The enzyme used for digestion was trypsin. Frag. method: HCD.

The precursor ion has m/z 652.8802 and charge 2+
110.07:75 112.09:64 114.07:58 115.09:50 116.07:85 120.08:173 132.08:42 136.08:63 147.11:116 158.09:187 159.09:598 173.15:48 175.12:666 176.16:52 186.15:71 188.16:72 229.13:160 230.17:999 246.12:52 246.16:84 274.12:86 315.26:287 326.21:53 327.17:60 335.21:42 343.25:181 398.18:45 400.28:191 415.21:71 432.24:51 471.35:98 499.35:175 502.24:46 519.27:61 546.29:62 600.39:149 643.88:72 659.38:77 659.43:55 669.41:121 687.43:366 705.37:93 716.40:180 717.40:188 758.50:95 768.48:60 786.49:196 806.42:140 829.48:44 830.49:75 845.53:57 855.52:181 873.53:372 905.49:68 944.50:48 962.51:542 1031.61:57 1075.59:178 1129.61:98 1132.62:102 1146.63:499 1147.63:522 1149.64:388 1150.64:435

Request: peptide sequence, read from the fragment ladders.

Taking the precursor at m/z 652.8802 with its charge of 2+, we get a neutral mass of 1303.746 Da.

y-ion ladder, read starting at the C-terminus, from H2O plus a proton (19.018):
y1 175.12: +156.10 = R
y2 246.16: +71.04 = A
y3 432.24: +186.08 = W
y4 519.27: +87.03 = S
y6 705.37: +186.10 = a gap, perhaps S + V
y7 806.42: +101.05 = T
y8 905.49: +99.07 = V
y9 962.51: +57.02 = G
From the final y ion to the full peptide (MH+): 342.24 = L/I with the terminal +229.16

b series read N-terminus first; origin at a proton (1.007):
b1 343.25: +342.24 = L/I with the terminal +229.16
b2 400.28: +57.03 = G
b3 499.35: +99.07 = V
b4 600.39: +101.04 = T
b5 687.43: +87.04 = S
b6 786.49: +99.06 = V
b7 873.53: +87.04 = S
The whole peptide (MH+ - H2O) lies 413.21 above the last b ion, matching residues not identified by this step

The match is (+229.16)-IGVTSVSWAR (calculated mass 1303.745 Da). The mass differences alone cannot distinguish L from I.

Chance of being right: 0.99
Peak assignments: [(230.17, "intact tag"), (175.12, "y1"), (159.09, "immonium W"), (962.51, "y9"), (873.53, "b7"), (687.43, "b5"), (315.26, "a1"), (786.49, "b6"), (400.28, "b2"), (158.09, "y1-17"), (855.52, "b7-18"), (343.25, "b1"), (499.35, "b3"), (229.13, "y2-17"), (600.39, "b4"), (806.42, "y7"), (669.41, "b5-18"), (471.35, "a3"), (758.50, "a6"), (705.37, "y6"), (274.12, "internal SW"), (246.16, "y2"), (643.88, "precursor-18^2+"), (415.21, "y3-17"), (905.49, "y8"), (112.09, "immonium R-17"), (519.27, "y4"), (768.48, "b6-18"), (845.53, "a7"), (659.43, "a5"), (246.12, "internal SW-28"), (432.24, "y3"), (944.50, "y9-18"), (502.24, "y4-17")]